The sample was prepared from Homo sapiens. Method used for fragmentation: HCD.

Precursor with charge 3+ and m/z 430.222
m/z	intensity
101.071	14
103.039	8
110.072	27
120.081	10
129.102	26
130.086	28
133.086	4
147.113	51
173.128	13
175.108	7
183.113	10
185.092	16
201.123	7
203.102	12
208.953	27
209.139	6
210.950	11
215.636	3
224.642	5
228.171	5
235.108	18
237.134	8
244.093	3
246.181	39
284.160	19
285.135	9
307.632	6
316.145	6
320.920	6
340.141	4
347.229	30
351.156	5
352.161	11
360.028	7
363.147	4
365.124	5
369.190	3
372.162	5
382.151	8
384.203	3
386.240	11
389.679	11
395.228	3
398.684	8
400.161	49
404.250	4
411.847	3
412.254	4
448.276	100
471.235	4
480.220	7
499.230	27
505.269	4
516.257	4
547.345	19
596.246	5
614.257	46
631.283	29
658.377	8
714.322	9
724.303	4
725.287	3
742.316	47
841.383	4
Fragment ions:
- imm(Q), 101.071
- imm(H), 110.072
- imm(F), 120.081
- y1-H2O, 129.102
- y1-NH3, 130.086
- y1, 147.113
- internal VT-CO, 173.128
- internal TT-CO, 175.108
- internal VT-H2O, 183.113
- internal TT-H2O, 185.092
- internal VT, 201.123
- internal TT, 203.102
- internal HV-CO, 209.139
- y4-H2O++, 215.636
- y4++, 224.642
- y2-H2O, 228.171
- a2, 235.108
- internal HV, 237.134
- internal DQ, 244.093
- y2, 246.181
- internal FH, 285.135
- b5++, 307.632
- y3, 347.229
- internal HVD, 352.161
- b6-NH3++, 363.147
- a3, 372.162
- b3-H2O, 382.151
- internal FHV, 384.203
- b3, 400.161
- y4, 448.276
- a4, 471.235
- internal HVDQ, 480.220
- b4, 499.230
- y9-NH3++, 505.269
- y5, 547.345
- b5-H2O, 596.246
- b5, 614.257
- y6-NH3, 658.377
- a6, 714.322
- b6-H2O, 724.303
- b6-NH3, 725.287
- b6, 742.316
- b7, 841.383
Suggested sequence: DFHVDQVTTVK (99%)
Molecular formula: C57H89N15O19 | Share of listed intensity explained: 80% | Neutral mass: 1287.644 Da | Stretches of unproven order: D1-H3